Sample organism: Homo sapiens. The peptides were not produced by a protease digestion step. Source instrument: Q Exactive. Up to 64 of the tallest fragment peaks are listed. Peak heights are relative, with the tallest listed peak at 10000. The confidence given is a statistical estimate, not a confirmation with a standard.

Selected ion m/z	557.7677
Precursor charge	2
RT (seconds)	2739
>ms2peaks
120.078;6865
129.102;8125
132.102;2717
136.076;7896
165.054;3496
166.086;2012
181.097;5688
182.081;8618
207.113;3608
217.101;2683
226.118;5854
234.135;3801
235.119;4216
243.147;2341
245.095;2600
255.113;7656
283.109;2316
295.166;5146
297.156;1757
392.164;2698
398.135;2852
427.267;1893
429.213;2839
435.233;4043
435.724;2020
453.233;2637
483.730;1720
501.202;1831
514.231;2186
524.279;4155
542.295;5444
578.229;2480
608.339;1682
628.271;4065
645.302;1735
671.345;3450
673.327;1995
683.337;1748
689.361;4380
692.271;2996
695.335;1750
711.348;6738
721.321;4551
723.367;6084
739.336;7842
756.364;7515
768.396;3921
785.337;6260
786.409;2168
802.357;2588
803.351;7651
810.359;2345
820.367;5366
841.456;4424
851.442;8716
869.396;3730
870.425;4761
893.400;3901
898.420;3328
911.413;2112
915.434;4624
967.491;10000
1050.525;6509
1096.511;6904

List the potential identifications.
M(+15.99)PFDANKLY
Probability: 0.99

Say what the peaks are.
136.08: imm. Y; 181.10: b2-CH4SO; 182.08: y1; 217.10: a2; 245.10: b2; 295.17: y2; 392.16: b3; 427.27: internal-ANKL; 429.21: internal-DANK; 435.72: y7²⁺; 514.23: b5-CH4SO; 578.23: b5; 608.34: y5; 628.27: b6-CH4SO; 673.33: internal-PFDANK; 692.27: b6; 723.37: y6; 756.36: b7-CH4SO; 802.36: b7-H2O; 820.37: b7; 915.43: b8-H2O; 967.49: y8

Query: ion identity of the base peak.
m/z 967.491 is identified as y8, representing the last 8 residues (PFDANKLY), charge 1+.

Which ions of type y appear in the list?
y1, y2, y5, y6, y7 and y8.

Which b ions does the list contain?
b2, b3, b5, b6 and b7.